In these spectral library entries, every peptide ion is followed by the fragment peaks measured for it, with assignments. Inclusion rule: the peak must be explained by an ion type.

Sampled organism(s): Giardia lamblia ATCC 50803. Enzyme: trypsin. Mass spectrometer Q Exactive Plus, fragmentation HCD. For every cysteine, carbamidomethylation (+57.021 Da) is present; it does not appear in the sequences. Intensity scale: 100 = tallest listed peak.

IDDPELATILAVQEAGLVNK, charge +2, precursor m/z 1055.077
147.112 (3) (y1)
213.087 (4) (int DP)
227.102 (44) (int PE)
244.128 (11) (y2-NH3)
261.155 (27) (y2)
340.186 (47) (int PEL)
342.130 (15) (int DPE)
344.144 (10) (b3)
360.225 (21) (y3)
399.260 (3) (int LATI)
411.225 (22) (int PELA)
441.198 (4) (b4)
455.212 (3) (int DPEL)
457.156 (12) (int DDPE)
473.307 (4) (y4)
512.269 (4) (int PELAT)
530.330 (31) (y5)
542.247 (9) (a5)
552.224 (7) (b5-H2O)
570.241 (42) (b5)
601.366 (25) (y6)
625.358 (8) (int PELATI)
683.324 (37) (b6)
730.405 (18) (y7)
754.357 (34) (b7)
837.399 (34) (b8-H2O)
841.449 (15) (y8-NH3)
855.404 (19) (b8)
858.464 (21) (y8)
874.501 (5) (y17-H2O^2+)
883.495 (4) (y17^2+)
950.478 (22) (b9-H2O)
957.538 (46) (y9)
968.488 (12) (b9)
1028.573 (68) (y10)
1141.656 (100) (y11)
1254.736 (38) (y12)
1355.792 (71) (y13)
1426.826 (60) (y14)
1539.910 (17) (y15)
Chance of being right: 99%

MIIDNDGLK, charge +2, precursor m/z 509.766
84.081 (9) (imm K-NH3)
86.097 (100) (imm L/I)
87.056 (4) (imm N)
88.040 (5) (imm D)
104.053 (11) (imm M)
129.102 (15) (y1-H2O)
130.087 (5) (y1-NH3)
147.113 (7) (y1)
217.137 (27) (a2)
245.132 (6) (b2)
317.219 (4) (y3)
501.252 (7) (prec-NH3^2+)
546.291 (3) (y5)
661.312 (4) (y6)
774.398 (11) (y7)
887.475 (2) (y8)
Chance of being right: 99%

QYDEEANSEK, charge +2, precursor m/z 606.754
84.045 (30) (imm E-H2O)
84.081 (25) (imm K-NH3)
88.040 (12) (imm D)
101.071 (26) (a1)
102.055 (26) (imm E)
129.102 (48) (y1-H2O)
130.086 (17) (y1-NH3)
136.076 (17) (imm Y)
147.113 (37) (y1)
199.072 (7) (int SE-H2O)
217.082 (14) (int SE)
245.077 (28) (int DE)
258.145 (13) (y2-H2O)
259.092 (4) (int EE)
264.134 (31) (a2)
274.119 (10) (b2-H2O)
275.102 (22) (b2-NH3)
276.155 (10) (y2)
292.129 (8) (b2)
356.109 (6) (int DEE-H2O)
363.188 (21) (y3)
374.119 (7) (int DEE)
389.146 (6) (b3-H2O)
390.128 (23) (b3-NH3)
460.207 (6) (y4-NH3)
477.230 (19) (y4)
548.267 (42) (y5)
597.749 (100) (prec-H2O^2+)
647.229 (7) (b5-H2O)
659.300 (9) (y6-H2O)
677.310 (38) (y6)
718.271 (3) (b6-H2O)
788.342 (9) (y7-H2O)
806.351 (20) (y7)
832.313 (4) (b7-H2O)
904.358 (7) (y8-NH3)
921.379 (42) (y8)
1048.386 (6) (b9-H2O)
1084.446 (11) (y9)
Chance of being right: 99%